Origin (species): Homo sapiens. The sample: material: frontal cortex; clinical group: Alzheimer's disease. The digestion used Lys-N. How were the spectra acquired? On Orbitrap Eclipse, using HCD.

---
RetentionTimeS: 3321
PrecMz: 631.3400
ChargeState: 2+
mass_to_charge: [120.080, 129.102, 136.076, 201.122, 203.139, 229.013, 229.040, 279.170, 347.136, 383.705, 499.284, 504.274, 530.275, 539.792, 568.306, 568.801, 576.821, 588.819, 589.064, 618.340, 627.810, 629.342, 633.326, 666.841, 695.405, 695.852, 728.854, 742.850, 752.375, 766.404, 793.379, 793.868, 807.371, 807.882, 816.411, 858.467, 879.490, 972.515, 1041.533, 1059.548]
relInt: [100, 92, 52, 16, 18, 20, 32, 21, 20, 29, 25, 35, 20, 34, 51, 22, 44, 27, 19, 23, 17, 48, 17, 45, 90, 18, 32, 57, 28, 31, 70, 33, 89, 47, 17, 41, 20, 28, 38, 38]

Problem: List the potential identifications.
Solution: KQLEPVYNSLA
Match probability: 99%
Other contenders: -

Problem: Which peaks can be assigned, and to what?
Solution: {"695.405": "b(6)", "136.076": "immonium Y", "858.467": "b(7)", "1041.533": "b(9)-H2O", "1059.548": "b(9)", "972.515": "b(8)", "499.284": "b(4)", "530.275": "b(9)++", "203.139": "y(2)"}

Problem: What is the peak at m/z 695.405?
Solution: The signal at m/z 695.405 is annotated b(6): the first 6 residues (KQLEPV), charge 1+.

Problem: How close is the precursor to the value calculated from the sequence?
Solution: Since the calculated m/z is 631.3430, the error works out to -4.7 ppm.

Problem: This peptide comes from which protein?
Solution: Protein disulfide-isomerase A4 (PDIA4, P13667), residues 559 to 569.